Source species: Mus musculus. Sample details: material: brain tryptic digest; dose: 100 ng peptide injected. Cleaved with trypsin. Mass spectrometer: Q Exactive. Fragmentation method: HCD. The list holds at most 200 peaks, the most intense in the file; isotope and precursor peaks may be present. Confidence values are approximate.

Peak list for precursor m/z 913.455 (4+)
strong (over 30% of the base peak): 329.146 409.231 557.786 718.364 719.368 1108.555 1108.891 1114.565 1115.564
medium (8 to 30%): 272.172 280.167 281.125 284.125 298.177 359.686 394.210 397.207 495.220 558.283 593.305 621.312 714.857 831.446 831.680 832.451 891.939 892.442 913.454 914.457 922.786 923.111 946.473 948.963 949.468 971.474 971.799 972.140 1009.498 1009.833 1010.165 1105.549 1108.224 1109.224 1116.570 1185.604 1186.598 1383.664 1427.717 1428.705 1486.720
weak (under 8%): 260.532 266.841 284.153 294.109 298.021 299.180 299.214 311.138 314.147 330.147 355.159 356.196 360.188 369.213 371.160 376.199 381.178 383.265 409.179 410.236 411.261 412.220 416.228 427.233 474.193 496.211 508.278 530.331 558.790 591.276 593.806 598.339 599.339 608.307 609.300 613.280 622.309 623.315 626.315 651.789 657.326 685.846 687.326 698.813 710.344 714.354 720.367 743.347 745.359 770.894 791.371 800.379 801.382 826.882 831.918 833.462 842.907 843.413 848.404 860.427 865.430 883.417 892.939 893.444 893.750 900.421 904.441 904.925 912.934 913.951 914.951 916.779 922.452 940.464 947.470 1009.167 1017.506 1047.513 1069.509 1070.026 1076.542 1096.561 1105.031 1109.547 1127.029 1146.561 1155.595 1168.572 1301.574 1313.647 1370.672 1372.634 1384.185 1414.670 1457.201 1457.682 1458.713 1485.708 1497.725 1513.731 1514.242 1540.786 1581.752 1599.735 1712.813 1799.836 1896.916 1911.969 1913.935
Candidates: {"DVNPSILFSSQQEHQDTLALGGQAPADLPPDHPR": 0.90}
Modifications: none | Calculated mass: 3649.7761 Da | Bond coverage: 17 of 33 | Observed mass: 3649.791 Da | Order not fixed by the main ion series: D1-N3, P4-I6, S9-A19, P30-D31, P33-R34
Peak identities: 272.172 = y2; 280.167 = internal PSI-H2O; 284.125 = internal PAD; 298.177 = internal PSI; 299.180 = internal PSI isotope; 311.138 = b3-H2O; 314.147 = internal GGQA; 329.146 = b3; 330.147 = b3 isotope; 355.159 = internal APAD; 356.196 = internal LGGQ; 359.686 = y6 2+; 360.188 = y6 2+ isotope; 397.207 = internal PADL; 409.231 = y3; 410.236 = y3 isotope; 411.261 = internal PSIL; 412.220 = internal NPSI; 416.228 = y7 2+; 495.220 = b5-H2O; 496.211 = b5-NH3; 557.786 = y10 2+; 558.283 = y10 2+ isotope; 558.790 = y10 2+ 2nd isotope; 593.305 = y11 2+; 593.806 = y11 2+ isotope; 608.307 = b6-H2O; 621.312 = y5; 626.315 = b6; 657.326 = y12 2+; 685.846 = y13 2+; 714.354 = y14 2+; 718.364 = y6; 719.368 = y6 isotope; 720.367 = y6 2nd isotope; 770.894 = y15 2+; 831.446 = y7; 832.451 = y7 isotope; 913.454 = precursor 4+; 922.452 = y26 3+; 922.786 = y26 3+ isotope; 946.473 = y8; 947.470 = y8 isotope; 971.474 = y27 3+; 971.799 = y27 3+ isotope; 972.140 = y27 3+ 2nd isotope; 1009.167 = y28 3+; 1009.498 = y28 3+ isotope; 1009.833 = y28 3+ 2nd isotope; 1010.165 = y28 3+ 3rd isotope; 1017.506 = y9; 1096.561 = y10-H2O; 1108.224 = y31 3+; 1108.555 = y31 3+ isotope; 1108.891 = y31 3+ 2nd isotope; 1109.224 = y31 3+ 3rd isotope; 1114.565 = y10; 1115.564 = y10 isotope; 1116.570 = y10 2nd isotope; 1168.572 = y11-NH3; 1185.604 = y11; 1186.598 = y11 isotope; 1313.647 = y12; 1370.672 = y13; 1427.717 = y14; 1458.713 = b28-NH3 2+; 1540.786 = y15